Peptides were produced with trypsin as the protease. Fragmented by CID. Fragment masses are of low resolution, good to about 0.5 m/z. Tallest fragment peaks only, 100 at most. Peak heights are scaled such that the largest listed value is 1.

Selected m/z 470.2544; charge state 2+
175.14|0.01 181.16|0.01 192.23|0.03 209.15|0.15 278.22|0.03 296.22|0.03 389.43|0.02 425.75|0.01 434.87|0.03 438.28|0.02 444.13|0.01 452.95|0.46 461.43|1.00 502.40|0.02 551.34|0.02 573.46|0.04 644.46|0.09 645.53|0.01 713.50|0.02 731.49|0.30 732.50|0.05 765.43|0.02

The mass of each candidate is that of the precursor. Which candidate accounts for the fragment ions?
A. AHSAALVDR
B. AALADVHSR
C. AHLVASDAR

Final answer: A, AHSAALVDR. Matched b and y ions by option: 12 for A, 3 for B and 5 for C.

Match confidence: near certain, 99%
Peak labels: 181.16 is a2 | 192.23 is b2-NH3 | 209.15 is b2 | 278.22 is b3-H2O | 296.22 is b3 | 434.87 is y8++ | 438.28 is b5 | 461.43 is precursor-H2O++ | 502.40 is y4 | 551.34 is b6 | 573.46 is y5 | 644.46 is y6 | 645.53 is y6 13C | 713.50 is y7-H2O | 731.49 is y7 | 732.50 is y7 13C | 765.43 is b8